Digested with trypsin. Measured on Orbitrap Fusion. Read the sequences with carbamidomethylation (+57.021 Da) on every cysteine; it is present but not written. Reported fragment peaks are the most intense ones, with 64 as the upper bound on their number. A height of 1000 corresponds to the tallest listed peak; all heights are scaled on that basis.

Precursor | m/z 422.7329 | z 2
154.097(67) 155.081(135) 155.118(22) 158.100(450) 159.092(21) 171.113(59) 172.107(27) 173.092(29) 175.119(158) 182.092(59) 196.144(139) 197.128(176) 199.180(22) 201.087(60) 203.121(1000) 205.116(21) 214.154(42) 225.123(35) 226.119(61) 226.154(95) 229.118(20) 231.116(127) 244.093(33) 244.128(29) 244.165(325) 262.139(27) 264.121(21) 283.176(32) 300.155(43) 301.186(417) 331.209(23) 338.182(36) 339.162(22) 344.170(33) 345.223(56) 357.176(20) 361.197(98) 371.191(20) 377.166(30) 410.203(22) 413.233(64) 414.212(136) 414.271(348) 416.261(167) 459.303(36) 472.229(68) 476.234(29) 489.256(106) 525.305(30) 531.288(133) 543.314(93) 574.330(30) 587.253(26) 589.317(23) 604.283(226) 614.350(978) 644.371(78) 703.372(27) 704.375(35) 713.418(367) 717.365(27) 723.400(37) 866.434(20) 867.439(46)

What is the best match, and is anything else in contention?
MVAELGPK
Match confidence: confident, 99%

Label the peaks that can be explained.
* 244.165 = y2
* 301.186 = y3
* 414.271 = y4
* 543.314 = y5
* 614.350 = y6
* 713.418 = y7
* 231.116 = b2
* 226.154 = y2-H2O
* 283.176 = y3-H2O
* 525.305 = y5-H2O
* 203.121 = a2
* 155.081 = int(GP)
* 173.092 = int(AE-CO)
* 201.087 = int(AE)
* 300.155 = int(VAE)
* 371.191 = int(AELG)
Probable second peptide in the scan: GIGPAYEDKVGR (3+, m/z 421.22): b2 171.113, y1 175.119, y3 331.209, y4 459.303, y5 574.330, y6 703.372, y7 866.434